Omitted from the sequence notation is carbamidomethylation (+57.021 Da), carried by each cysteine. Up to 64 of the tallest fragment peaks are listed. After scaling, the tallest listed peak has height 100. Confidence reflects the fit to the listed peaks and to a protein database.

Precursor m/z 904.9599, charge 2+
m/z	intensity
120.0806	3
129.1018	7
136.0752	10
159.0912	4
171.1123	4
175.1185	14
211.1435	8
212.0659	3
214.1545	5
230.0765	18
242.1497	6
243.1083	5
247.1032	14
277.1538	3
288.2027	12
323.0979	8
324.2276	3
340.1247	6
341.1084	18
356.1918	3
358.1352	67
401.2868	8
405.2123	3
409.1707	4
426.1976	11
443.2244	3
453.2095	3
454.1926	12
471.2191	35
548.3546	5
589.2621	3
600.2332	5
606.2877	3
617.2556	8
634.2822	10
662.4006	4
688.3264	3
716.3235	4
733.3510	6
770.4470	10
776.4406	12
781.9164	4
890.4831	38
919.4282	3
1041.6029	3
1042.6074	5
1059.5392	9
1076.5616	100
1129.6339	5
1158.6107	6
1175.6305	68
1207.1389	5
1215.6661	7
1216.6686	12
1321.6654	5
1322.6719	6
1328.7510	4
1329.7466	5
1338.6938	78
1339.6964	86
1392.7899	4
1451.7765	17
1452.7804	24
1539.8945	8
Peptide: DNQLYVWNNNFILR
P(correct): 99%
PTMs: none; Calculated monoisotopic mass: 1807.9006 Da; Error: +2.6 ppm; Source protein: Adhesion G protein-coupled receptor L2 (ADGRL2, O95490); Protein positions: 374-387; Species: Homo sapiens; Residues whose order the peaks leave open: D1-N2
Annotated peaks:
175.1185	y1+
288.2027	y2+
401.2868	y3+
548.3546	y4+
662.4006	y5+
776.4406	y6+
890.4831	y7+
1076.5616	y8+
1175.6305	y9+
1338.6938	y10+
1451.7765	y11+
230.0765	b2+
358.1352	b3+
471.2191	b4+
634.2822	b5+
733.3510	b6+
919.4282	b7+
1059.5392	y8-NH3+
1158.6107	y9-NH3+
1321.6654	y10-NH3+
212.0659	b2-H2O+
340.1247	b3-H2O+
341.1084	b3-NH3+
453.2095	b4-H2O+
454.1926	b4-NH3+
617.2556	b5-NH3+
716.3235	b6-NH3+
443.2244	a4+
606.2877	a5+
214.1545	int. QL-CO
242.1497	int. QL
243.1083	int. NQ
277.1538	int. LY
356.1918	int. NQL
405.2123	int. QLY
120.0806	immonium F
136.0752	immonium Y
159.0912	immonium W
1322.6719	y10-NH3+ isotope
1339.6964	y10+ isotope
1452.7804	y11+ isotope

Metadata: Organism(s): Homo sapiens. The sample: strain: U2OS; material: cells; genotype: overexpression of TMEM55B-GFP; extract: GFP immunoprecipitation, gel bands. The protein sample was treated with trypsin for digestion. Note that the data were acquired on Orbitrap Fusion Lumos with HCD fragmentation.